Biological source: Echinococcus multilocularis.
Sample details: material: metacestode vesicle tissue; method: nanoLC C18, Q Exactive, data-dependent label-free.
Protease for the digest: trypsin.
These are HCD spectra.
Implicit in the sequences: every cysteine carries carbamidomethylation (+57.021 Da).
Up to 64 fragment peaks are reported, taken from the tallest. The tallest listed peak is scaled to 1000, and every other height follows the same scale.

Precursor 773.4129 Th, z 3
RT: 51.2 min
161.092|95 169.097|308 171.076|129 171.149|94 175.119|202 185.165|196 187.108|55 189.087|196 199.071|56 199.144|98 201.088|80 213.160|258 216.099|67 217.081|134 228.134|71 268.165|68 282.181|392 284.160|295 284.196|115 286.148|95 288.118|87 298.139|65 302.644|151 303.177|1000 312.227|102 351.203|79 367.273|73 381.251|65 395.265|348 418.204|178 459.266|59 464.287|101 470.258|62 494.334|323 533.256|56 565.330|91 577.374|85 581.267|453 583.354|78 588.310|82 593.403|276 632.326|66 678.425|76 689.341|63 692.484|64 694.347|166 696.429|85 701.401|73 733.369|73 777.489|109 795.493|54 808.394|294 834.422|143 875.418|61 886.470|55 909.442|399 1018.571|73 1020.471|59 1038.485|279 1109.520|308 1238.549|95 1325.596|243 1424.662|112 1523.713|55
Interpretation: TSLPAILVVVSEAETNIYDQR
P(correct): 99%
Molecular formula: C102H168N26O35 | Calculated mass: 2317.2165 Da | Error: +0.1 ppm | Intensity explained: 80% | Cleavages seen: 15 of 20 | Residues the ladder does not order: T1-S2, L3-A5, S11-E12
Fragment assignments: 161.092 -> a2 | 169.097 -> internal PA | 171.076 -> b2-18 | 171.149 -> internal VV-28 | 175.119 -> y1 | 185.165 -> internal LV-28 | 187.108 -> internal VS | 189.087 -> b2 | 199.071 -> internal SE-18 | 199.144 -> internal VV | 201.088 -> internal EA | 213.160 -> internal LV | 216.099 -> internal TN | 217.081 -> internal SE | 228.134 -> internal NI | 282.181 -> internal LPA | 284.160 -> b3-18 | 286.148 -> y2-17 | 288.118 -> internal SEA | 303.177 -> y2 | 312.227 -> internal LVV | 395.265 -> internal LPAI | 418.204 -> y3 | 470.258 -> b5 | 494.334 -> internal PAILV | 565.330 -> b6-18 | 581.267 -> y4 | 593.403 -> internal PAILVV | 694.347 -> y5 | 696.429 -> b7 | 777.489 -> b8-18 | 795.493 -> b8 | 808.394 -> y6 | 909.442 -> y7 | 1020.471 -> y8-18 | 1038.485 -> y8 | 1109.520 -> y9 | 1325.596 -> y11 | 1424.662 -> y12